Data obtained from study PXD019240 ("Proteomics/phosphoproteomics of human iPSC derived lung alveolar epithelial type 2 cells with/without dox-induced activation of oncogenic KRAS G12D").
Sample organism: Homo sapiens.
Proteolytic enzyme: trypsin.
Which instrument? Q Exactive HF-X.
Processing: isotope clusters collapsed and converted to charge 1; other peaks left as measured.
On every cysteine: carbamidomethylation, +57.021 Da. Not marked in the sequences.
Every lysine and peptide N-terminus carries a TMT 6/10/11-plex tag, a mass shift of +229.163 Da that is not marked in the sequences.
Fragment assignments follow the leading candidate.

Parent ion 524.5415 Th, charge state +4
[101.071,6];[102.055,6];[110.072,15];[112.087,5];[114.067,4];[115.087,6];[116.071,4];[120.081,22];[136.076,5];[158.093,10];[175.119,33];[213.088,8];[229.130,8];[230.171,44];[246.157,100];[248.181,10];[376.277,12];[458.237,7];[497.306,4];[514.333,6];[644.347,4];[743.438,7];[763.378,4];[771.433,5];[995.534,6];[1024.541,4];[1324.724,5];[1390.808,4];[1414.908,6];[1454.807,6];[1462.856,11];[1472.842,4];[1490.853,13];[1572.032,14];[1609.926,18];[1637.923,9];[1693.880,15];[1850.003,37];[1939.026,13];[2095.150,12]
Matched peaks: imm Q = 101.071 | imm E = 102.055 | imm R-NH3 = 112.087 | imm F = 120.081 | y1-NH3 = 158.093 | y1 = 175.119 | int. PD = 213.088 | y2-NH3 = 229.130 | whole tag = 230.171 | y2 = 246.157 | y4 = 458.237 | b2-NH3 = 497.306 | b2 = 514.333 | a4 = 743.438 | y7 = 763.378 | b4 = 771.433 | y10 = 1324.724 | a9 = 1462.856 | b9-H2O = 1472.842 | b9 = 1490.853 | a10 = 1609.926 | b10 = 1637.923 | b12 = 1850.003 | precursor = 2095.150
Proposed sequence: RQQEGFKGTFPDAR 0.99
PTMs: only the fixed ones | Elemental formula: C87[13C]8H149N25[15N]2O26 | Monoisotopic mass: 2094.1376 Da | Precursor error: -0.3 ppm | Bond coverage: 7 of 13 | From protein: Non-POU domain-containing octamer-binding protein (NONO, Q15233) | Position in protein: 365-378 | Species: Homo sapiens | Neutral mass: 2094.137 Da